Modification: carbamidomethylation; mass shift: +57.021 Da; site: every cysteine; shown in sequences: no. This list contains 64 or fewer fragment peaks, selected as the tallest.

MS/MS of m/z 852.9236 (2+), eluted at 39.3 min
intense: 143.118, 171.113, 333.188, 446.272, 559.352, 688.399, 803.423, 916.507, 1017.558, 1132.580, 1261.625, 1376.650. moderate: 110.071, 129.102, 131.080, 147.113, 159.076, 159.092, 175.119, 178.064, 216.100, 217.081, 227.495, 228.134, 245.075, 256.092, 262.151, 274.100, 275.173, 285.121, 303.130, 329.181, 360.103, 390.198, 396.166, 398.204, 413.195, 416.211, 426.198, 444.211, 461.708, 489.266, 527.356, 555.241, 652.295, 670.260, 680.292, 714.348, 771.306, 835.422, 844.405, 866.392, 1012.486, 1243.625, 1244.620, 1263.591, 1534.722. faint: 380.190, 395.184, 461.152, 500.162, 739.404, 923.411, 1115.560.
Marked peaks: 803.423 y7, 916.507 y8, 688.399 y6, 1132.580 y10, 1017.558 y9, 1376.650 y12, 143.118 a2, 559.352 y5, 1261.625 y11, 333.188 y3, 446.272 y4, 171.113 b2, 175.119 y1, 262.151 y2, 1534.722 y14, 228.134 b3, 159.076 internal-GT, 416.211 a5, 245.075 internal-DE, 771.306 b8-H2O, 217.081 internal-TD, 426.198 b5-H2O, 670.260 b7-H2O, 360.103 internal-DED, 1244.620 y11-H2O M+1, 844.405 precursor-NH3^2+, 329.181 b4, 1243.625 y11-H2O, 555.241 b6-H2O, 131.080 internal-GT-CO, 444.211 b5, 1115.560 y10-NH3, 461.152 internal-TDED
Leading candidate: GLGTDEDTLN[+0.9840]EILASR - 99%
Modifications: deamidation on N10 | Formula: C70H117N19O30 | Backbone bonds with an ion: 14 of 15 | Order not shown by the fragments: G1-L2

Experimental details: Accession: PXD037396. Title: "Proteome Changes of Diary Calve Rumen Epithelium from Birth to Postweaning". The biological source of the sample is Bos taurus. Rumen epithelium ground in liquid nitrogen, lysed in urea buffer, reduced, alkylated, acetone precipitated, trypsin digested and C18 desalted. Label-free nanoLC-MS/MS on a C18 column with a Q Exactive HF, data-dependent top-40 HCD. Sample conditions: strain: Holstein; material: rumen epithelium. Digestion was done with trypsin. Instrument used: Q Exactive HF. Fragmentation used: HCD.